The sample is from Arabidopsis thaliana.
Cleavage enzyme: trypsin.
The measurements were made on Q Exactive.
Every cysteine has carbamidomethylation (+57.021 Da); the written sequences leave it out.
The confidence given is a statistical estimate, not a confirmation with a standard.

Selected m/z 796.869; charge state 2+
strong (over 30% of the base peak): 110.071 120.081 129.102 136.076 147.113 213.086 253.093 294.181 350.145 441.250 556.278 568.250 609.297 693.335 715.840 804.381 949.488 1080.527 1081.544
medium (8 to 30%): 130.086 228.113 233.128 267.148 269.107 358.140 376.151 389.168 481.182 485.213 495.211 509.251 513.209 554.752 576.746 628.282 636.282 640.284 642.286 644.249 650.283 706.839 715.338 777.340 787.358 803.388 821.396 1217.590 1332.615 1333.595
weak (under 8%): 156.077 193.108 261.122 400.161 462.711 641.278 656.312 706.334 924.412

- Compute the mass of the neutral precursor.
  1591.723 Da, found by subtracting 1.00728 from the m/z and multiplying the difference by 2.

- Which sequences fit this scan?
  YPDHMKQHDFFK
Confidence: 0.99

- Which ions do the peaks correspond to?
  110.071 [imm(H)] | 120.081 [imm(F)] | 129.102 [y1-H2O] | 130.086 [y1-NH3] | 136.076 [imm(Y)] | 147.113 [y1] | 213.086 [internal PD] | 233.128 [a2] | 253.093 [internal DH] | 261.122 [b2] | 269.107 [internal HM] | 294.181 [y2] | 350.145 [internal PDH] | 358.140 [b3-H2O] | 376.151 [b3] | 400.161 [internal HDF] | 441.250 [y3] | 485.213 [a4] | 513.209 [b4] | 556.278 [y4] | 576.746 [b9^2] | 609.297 [y9^2] | 641.278 [b10-H2O^2] | 644.249 [b5] | 650.283 [b10^2] | 693.335 [y5] | 706.334 [y11-H2O^2] | 715.338 [y11^2] | 715.840 [y11^2 13C] | 803.388 [y6-H2O] | 821.396 [y6] | 949.488 [y7] | 1080.527 [y8] | 1217.590 [y9] | 1332.615 [y10]

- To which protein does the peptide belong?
  Green fluorescent protein (GFP, P42212, Aequorea victoria), residues 74 to 85.

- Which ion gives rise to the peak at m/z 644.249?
  The ion at m/z 644.249 is b5, corresponding to the first 5 residues (YPDHM), charge 1+.